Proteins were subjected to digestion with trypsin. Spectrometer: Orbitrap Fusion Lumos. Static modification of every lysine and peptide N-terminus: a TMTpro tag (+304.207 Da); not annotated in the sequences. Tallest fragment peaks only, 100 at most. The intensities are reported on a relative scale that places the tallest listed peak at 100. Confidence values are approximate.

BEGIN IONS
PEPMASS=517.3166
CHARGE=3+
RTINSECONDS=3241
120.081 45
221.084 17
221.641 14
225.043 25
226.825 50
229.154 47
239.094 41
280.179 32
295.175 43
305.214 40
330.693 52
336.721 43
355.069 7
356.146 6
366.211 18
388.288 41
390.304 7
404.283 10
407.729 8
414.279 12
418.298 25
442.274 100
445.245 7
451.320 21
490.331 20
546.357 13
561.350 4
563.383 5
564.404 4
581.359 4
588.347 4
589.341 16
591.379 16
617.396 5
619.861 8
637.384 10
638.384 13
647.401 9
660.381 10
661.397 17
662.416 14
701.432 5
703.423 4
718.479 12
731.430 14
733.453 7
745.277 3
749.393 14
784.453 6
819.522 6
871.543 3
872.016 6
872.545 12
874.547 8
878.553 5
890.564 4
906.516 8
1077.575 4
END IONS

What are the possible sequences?
HFAATGKPL 99%

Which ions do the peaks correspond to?
229.154 y2; 718.479 y4; 819.522 y5; 890.564 y6; 442.274 b1; 221.641 b1(2+); 589.341 b2; 295.175 b2(2+); 660.381 b3; 330.693 b3(2+); 366.211 b4(2+); 445.245 b6(2+); 661.397 b7(2+); 872.545 y6-18; 407.729 b5-18(2+); 414.279 a1; 561.350 a2; 490.331 int. GK; 591.379 int. TGK; 662.416 int. ATGK; 120.081 immonium F; 305.214 intact tag

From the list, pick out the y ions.
y2, y4, y5 and y6.

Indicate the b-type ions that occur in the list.
b1, b2, b3, b4, b6 and b7.

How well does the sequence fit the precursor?
Computed m/z 517.3164, giving +0.4 ppm error.

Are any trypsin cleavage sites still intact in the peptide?
No, none.